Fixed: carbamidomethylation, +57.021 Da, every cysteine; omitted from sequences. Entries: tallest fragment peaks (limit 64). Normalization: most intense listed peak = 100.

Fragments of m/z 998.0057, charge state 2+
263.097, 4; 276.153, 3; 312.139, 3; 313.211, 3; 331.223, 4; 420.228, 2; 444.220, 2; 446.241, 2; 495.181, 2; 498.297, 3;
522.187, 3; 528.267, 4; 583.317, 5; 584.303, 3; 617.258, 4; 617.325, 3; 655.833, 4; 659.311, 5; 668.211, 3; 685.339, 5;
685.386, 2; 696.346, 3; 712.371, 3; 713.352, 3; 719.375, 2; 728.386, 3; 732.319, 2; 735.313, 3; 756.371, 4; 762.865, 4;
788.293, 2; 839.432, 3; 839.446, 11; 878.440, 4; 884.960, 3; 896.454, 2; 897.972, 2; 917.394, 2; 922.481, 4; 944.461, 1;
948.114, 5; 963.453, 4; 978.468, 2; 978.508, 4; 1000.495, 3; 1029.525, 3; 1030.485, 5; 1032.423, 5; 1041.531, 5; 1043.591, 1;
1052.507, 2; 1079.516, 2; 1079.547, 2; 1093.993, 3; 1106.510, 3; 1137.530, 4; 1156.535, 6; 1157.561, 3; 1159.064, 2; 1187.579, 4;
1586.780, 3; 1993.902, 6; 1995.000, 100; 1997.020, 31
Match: AEIEELAWVDPAAPGDRR (90%)
Molecular formula: C87H135N25O29 | Monoisotopic mass: 1993.9858 Da | Precursor error: +5.6 ppm | Explained intensity: 44% | Cleavages seen: 8 of 17 | Species: Caulobacter vibrioides | Measured neutral mass: 1993.997 Da | Order not fixed by the main ion series: A1-E2, I3-E5, W8-V9, P11-G15
Fragment matches: 1995.000: precursor, 839.446: y8, 1156.535: b10, 1041.531: b9, 685.339: b6, 655.833: y12^2+, 756.371: b7, 331.223: y2, 313.211: y2-18, 712.371: y13^2+, 728.386: a7, 446.241: y3, 897.972: y16^2+

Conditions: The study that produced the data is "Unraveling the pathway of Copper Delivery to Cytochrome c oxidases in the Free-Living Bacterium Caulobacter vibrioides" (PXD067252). In terms of species, the sample is from Caulobacter vibrioides NA1000. Peptides were produced with trypsin as the protease. Data acquired on timsTOF Pro.